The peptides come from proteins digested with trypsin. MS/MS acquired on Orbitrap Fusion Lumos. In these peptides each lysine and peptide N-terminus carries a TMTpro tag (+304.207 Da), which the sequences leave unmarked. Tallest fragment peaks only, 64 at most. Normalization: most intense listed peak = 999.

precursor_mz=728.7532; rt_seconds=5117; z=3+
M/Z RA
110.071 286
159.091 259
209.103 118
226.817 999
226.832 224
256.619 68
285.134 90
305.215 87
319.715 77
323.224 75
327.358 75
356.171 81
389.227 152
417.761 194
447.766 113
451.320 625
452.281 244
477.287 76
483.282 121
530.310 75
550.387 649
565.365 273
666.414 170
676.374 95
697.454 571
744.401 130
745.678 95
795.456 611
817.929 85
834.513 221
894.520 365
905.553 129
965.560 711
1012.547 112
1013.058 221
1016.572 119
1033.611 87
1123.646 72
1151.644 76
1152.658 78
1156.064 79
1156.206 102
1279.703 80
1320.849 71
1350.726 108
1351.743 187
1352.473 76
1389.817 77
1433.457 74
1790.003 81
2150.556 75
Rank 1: FITEVAWQAHFVK, probability 99%
PTMs: only the fixed ones
Monoisotopic mass: 2183.2388 Da
Mass error: -0.5 ppm
Intensity explained: 65%
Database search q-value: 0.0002
Precursor neutral mass: 2183.238 Da
Fragment annotation:
mz,ion
110.071,immonium H
159.091,immonium W
209.103,int(AH)
285.134,int(HF)
305.215,cleaved tag
356.171,int(AHF)
417.761,y4²⁺
451.320,y1
452.281,b1
550.387,y2
565.365,b2
666.414,b3
697.454,y3
744.401,b10²⁺
795.456,b4
817.929,b11²⁺
834.513,y4
894.520,b5
905.553,y5
965.560,b6
1016.572,y6-NH3
1033.611,y6
1123.646,a7
1151.644,b7
1279.703,b8
1350.726,b9